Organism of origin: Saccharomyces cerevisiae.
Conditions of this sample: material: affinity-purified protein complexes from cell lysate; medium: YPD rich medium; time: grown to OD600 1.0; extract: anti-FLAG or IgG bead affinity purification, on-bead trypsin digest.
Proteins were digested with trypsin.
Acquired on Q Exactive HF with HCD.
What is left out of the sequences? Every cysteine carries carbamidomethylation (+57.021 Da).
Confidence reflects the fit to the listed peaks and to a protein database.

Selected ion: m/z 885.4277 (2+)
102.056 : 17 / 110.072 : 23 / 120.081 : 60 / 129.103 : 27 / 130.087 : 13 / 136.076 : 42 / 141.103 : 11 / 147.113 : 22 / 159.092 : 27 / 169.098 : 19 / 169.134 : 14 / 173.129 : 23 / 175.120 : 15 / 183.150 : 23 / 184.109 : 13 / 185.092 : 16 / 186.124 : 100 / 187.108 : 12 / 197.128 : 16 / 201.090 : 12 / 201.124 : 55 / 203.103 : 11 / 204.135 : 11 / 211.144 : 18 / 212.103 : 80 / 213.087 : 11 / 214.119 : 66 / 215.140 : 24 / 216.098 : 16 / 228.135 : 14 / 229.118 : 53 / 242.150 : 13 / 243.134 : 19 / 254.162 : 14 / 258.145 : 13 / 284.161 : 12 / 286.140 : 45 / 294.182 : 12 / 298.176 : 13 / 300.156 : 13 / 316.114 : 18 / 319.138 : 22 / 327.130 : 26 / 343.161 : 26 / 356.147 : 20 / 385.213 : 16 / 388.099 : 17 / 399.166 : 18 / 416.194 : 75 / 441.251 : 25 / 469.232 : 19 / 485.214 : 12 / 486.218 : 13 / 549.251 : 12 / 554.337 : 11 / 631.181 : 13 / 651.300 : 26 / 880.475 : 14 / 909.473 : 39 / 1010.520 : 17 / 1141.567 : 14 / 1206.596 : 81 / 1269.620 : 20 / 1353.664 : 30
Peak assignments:
147.113	y1 +K
294.182	y2 +F
441.251	y3 +F
554.337	y4 +I
909.473	y7 +PEE
1010.520	y8 +T
1141.567	y9 +M
1269.620	y11 +GA
214.119	b2 +NV
343.161	b3 +E
129.103	y1-H2O
130.087	y1-NH3
186.124	a2
216.098	int(SAG)
356.147	int(PEE)
469.232	int(PEEI)
102.056	imm. E
120.081	imm. F
Call: NVESAGAMTPEEIFFK - 0.99
Precursor error: +3.8 ppm; Share of listed intensity explained: 33%; Protein: DNA-directed RNA polymerases I and III subunit RPAC1 (RPC40, P07703); Organism: Saccharomyces cerevisiae; Neutral mass: 1768.841 Da; Cleavage: one end was not made by the enzyme; Residues the ladder does not order: N1-V2, S4-A5, G6-A7, P10-E12